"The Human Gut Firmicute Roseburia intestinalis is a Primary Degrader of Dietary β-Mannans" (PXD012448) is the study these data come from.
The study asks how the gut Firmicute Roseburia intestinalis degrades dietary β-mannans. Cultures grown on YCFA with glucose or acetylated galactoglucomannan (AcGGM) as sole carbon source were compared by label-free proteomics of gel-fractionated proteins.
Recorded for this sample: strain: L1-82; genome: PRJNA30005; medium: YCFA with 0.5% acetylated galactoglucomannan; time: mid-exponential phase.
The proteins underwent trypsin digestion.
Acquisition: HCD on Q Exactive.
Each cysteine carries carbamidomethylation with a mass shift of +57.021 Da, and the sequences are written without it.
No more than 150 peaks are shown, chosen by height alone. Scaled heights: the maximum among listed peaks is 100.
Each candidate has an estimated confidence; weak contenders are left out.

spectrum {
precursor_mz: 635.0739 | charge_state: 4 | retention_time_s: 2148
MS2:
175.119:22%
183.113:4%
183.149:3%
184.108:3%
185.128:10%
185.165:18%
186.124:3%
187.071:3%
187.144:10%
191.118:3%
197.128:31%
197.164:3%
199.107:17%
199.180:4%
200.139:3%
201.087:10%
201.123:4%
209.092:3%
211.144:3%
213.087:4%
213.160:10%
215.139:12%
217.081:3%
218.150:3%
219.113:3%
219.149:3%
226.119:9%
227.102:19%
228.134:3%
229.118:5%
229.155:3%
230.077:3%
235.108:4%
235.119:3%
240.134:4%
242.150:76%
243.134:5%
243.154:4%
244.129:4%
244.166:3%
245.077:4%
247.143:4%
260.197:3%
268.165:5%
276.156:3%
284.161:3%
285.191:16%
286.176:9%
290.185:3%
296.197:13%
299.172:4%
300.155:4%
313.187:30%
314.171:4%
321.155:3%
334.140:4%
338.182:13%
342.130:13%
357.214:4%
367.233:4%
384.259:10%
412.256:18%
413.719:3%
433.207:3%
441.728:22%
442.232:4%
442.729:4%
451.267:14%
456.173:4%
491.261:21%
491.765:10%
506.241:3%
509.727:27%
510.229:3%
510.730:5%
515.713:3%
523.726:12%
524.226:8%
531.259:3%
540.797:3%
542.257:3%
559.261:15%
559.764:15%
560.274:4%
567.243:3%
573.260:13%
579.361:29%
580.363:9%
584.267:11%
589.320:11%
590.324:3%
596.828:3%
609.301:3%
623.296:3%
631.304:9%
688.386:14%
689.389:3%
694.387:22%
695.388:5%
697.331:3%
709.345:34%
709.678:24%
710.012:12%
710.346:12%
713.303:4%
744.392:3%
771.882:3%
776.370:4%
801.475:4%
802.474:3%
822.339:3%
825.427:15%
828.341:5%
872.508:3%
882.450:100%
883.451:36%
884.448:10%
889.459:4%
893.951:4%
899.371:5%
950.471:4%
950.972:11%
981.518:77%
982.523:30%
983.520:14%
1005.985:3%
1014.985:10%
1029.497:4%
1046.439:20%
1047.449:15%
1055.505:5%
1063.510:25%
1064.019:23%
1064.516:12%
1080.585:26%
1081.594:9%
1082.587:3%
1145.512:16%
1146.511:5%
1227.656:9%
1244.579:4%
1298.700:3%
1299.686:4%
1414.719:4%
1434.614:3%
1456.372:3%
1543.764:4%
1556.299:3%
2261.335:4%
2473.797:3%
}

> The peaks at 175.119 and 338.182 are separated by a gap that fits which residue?
Taking the difference yields 163.063, in agreement with tyrosine (Y), residue mass 163.063.

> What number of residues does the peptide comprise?
Residues: 23.

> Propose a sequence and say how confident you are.
GLAAVPEDNKEDAFVVGMDKIYR
How sure: 99%
Other possibilities: -

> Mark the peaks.
y1 (175.119); internal-LA (185.128); internal-DA (187.071); internal-AF-28 (191.118); internal-VP (197.128); internal-PE-28 (199.107); internal-PE-18 (209.092); internal-ED-28 (217.081); internal-AF (219.113); internal-FV-28 (219.149); internal-PE (227.102); internal-DN (230.077); b3 (242.150); b3 iso1 (243.154); internal-DK (244.129); internal-ED (245.077); internal-FV (247.143); internal-AVP (268.165); a4 (285.191); y4^2 (290.185); b4 (313.187); y2-17 (321.155); internal-DAF (334.140); y2 (338.182); internal-PED (342.130); internal-DKI (357.214); a5 (384.259); b5 (412.256); internal-DAFV (433.207); y7^2 (441.728); y7^2 iso1 (442.232); y7^2 iso2 (442.729); y3 (451.267); internal-PEDN (456.173); y8^2 (491.261); y8^2 iso1 (491.765); y9^2 (540.797); y4 (579.361); y4 iso1 (580.363); internal-PEDNK (584.267); y5 (694.387); y5 iso1 (695.388); y18^3 (709.345); y18^3 iso1 (709.678); y18^3 iso2 (710.012); y18^3 iso3 (710.346); y13^2 (771.882); y6 (825.427); y7 (882.450); y7 iso1 (883.451); y7 iso2 (884.448); y16^2 (950.471); y8 (981.518); y8 iso1 (982.523); y8 iso2 (983.520); y17-18^2 (1005.985); y17^2 (1014.985); y18^2 (1063.510); y18^2 iso1 (1064.019); y18^2 iso2 (1064.516); y9 (1080.585); y9 iso1 (1081.594); y10 (1227.656); y11 (1298.700)

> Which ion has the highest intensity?
The peak at m/z 882.450 is y7: the last 7 residues (GMDKIYR), charge 1+.

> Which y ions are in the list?
y1, y2, y3, y4, y5, y6, y7, y8, y9, y10, y11, y13, y16, y17 and y18.